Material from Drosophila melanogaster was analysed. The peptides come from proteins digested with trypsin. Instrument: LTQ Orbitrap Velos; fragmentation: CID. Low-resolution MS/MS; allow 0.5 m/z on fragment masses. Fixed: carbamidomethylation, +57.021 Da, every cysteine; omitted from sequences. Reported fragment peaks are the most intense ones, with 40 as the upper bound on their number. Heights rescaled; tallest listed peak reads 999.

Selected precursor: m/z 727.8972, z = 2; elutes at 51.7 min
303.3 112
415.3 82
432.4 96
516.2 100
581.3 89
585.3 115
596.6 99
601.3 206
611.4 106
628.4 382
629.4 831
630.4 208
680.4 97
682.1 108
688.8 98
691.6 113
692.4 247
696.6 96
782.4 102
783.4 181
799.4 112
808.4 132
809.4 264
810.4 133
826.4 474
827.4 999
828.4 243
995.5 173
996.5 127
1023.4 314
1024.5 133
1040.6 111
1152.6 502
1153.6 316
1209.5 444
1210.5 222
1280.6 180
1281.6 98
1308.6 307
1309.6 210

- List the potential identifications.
  REETIPTPVEGVK
Probability correct: 0.99

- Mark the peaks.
  y3 at 303.3, b3 or y4-NH3 at 415.3, y4 at 432.4, b4 at 516.2, y11 2+ at 585.3, a5 at 601.3, b5-H2O or y6-NH3 at 611.4, y6 at 628.4, b5 at 629.4, b5 isotope at 630.4, a7 at 799.4, y8-H2O at 808.4, b7-H2O or y8-NH3 at 809.4, y8 at 826.4, b7 at 827.4, b7 isotope at 828.4, a9 at 995.5, b9 at 1023.4, b9 isotope at 1024.5, y10 at 1040.6, b10 at 1152.6, b10 isotope at 1153.6, b11 at 1209.5, b11 isotope at 1210.5, y12-H2O or a12 at 1280.6, b12 at 1308.6, b12 isotope at 1309.6

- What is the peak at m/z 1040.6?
  Assignment for m/z 1040.6: y10, i.e. the last 10 residues (TIPTPVEGVK), charge 1+.

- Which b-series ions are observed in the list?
  b4, b5, b7, b9, b10, b11 and b12.

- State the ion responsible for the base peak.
  Identity of m/z 827.4: b7 - the first 7 residues (REETIPT), charge 1+.